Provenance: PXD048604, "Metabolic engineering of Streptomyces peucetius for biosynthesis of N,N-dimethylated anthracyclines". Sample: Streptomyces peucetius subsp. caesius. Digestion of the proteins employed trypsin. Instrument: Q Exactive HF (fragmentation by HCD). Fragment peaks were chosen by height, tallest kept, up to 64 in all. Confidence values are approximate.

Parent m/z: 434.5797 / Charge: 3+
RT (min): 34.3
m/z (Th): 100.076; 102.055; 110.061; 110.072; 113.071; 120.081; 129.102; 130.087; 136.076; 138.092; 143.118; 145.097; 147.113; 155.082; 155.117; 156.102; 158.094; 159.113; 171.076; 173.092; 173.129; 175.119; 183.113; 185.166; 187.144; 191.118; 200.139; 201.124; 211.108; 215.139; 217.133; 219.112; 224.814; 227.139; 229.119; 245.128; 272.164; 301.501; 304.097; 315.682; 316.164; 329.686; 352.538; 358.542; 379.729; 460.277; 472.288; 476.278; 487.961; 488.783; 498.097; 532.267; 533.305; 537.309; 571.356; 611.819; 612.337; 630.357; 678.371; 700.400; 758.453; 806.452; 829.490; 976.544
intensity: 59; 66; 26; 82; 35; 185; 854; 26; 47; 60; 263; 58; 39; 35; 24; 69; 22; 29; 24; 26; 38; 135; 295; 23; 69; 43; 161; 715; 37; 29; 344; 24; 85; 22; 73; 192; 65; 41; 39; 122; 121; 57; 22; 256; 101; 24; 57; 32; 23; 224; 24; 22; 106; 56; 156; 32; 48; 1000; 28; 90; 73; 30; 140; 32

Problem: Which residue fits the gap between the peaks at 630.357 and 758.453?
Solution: The spacing of 128.096 matches lysine (K), whose residue mass is 128.095.

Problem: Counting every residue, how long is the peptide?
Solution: 12 residues.

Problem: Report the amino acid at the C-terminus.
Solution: R, that is, arginine.

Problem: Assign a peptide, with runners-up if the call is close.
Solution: EVPFAKPGSLTR
P(correct): 0.99

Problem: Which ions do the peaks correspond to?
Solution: 102.055 is a(1), 120.081 is immonium F, 155.082 is int(PG), 158.094 is y(1)-NH3, 175.119 is y(1), 187.144 is int(LT-CO), 191.118 is int(FA-CO), 200.139 is int(AK), 201.124 is a(2), 211.108 is b(2)-H2O, 215.139 is int(LT), 217.133 is int(PF-CO), 219.112 is int(FA), 229.119 is b(2), 245.128 is int(PF), 315.682 is y(6)²⁺, 316.164 is int(PFA), 358.542 is y(10)³⁺, 379.729 is y(7)²⁺, 476.278 is y(4), 488.783 is y(9)²⁺, 533.305 is y(5), 537.309 is y(10)²⁺, 630.357 is y(6), 758.453 is y(7), 829.490 is y(8)